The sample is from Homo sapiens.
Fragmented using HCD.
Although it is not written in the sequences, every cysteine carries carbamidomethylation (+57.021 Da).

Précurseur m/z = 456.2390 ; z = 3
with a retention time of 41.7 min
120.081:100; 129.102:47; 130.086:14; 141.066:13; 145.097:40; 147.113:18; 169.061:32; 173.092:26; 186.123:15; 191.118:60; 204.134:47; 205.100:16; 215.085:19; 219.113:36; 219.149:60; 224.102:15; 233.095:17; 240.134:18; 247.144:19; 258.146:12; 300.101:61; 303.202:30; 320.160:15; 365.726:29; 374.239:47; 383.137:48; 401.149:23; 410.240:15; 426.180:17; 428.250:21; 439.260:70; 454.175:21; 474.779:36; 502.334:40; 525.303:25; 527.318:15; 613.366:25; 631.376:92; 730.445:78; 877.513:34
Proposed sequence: EGMTAFVEKRKA [90%]
Theoretical neutral mass: 1365.7075 Da
Mass error: -9.0 ppm
Share of listed intensity explained: 51%
Cleavages seen: 7 of 11
From protein: Enoyl-CoA hydratase, mitochondrial (ECHS1, P30084)
Location: 274-285
Neutral mass: 1365.695 Da
Stretches of unproven order: E1-M3, R10-A12
Identified fragments: immonium F (120.081), b2-H2O (169.061), b3-H2O (300.101), y6++ (365.726), y3 (374.239), b4-H2O (401.149), y7++ (439.260), y8++ (474.779), y4 (502.334), y9++ (525.303), y5-H2O (613.366), y5 (631.376), y6 (730.445), y7 (877.513)